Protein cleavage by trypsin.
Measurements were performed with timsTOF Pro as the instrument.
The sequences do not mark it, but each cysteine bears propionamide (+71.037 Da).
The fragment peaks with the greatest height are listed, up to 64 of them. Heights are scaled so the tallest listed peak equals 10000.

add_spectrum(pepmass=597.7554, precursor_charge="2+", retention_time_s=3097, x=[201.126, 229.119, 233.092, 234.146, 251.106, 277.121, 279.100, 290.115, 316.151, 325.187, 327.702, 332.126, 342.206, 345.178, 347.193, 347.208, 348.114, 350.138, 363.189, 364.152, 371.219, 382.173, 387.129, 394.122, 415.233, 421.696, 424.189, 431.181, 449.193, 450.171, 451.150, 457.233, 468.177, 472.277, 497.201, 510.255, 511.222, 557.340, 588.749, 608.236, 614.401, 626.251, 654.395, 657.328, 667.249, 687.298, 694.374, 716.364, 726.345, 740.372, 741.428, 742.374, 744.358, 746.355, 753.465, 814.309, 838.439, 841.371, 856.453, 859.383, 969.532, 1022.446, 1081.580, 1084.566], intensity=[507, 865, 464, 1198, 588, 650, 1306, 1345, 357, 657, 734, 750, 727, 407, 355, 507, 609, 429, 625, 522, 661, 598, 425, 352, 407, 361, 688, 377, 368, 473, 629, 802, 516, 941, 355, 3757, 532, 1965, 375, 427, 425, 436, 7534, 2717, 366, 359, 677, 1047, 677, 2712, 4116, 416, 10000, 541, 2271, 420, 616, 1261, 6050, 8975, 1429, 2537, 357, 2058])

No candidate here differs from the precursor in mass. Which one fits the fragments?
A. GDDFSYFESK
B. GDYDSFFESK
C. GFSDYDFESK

GDYDSFFESK, option B.

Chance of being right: 0.99
Fragment ions: 234.146 = y2, 332.126 = int DSF-H2O, 345.178 = y3-H2O, 350.138 = int DSF, 363.189 = y3, 364.152 = int FES, 424.189 = int FFE, 451.150 = b4, 497.201 = int DSFF, 510.255 = y4, 511.222 = int SFFE, 588.749 = prec-H2O²⁺, 657.328 = y5, 726.345 = y6-H2O, 744.358 = y6, 814.309 = b7-H2O, 841.371 = y7-H2O, 859.383 = y7, 1022.446 = y8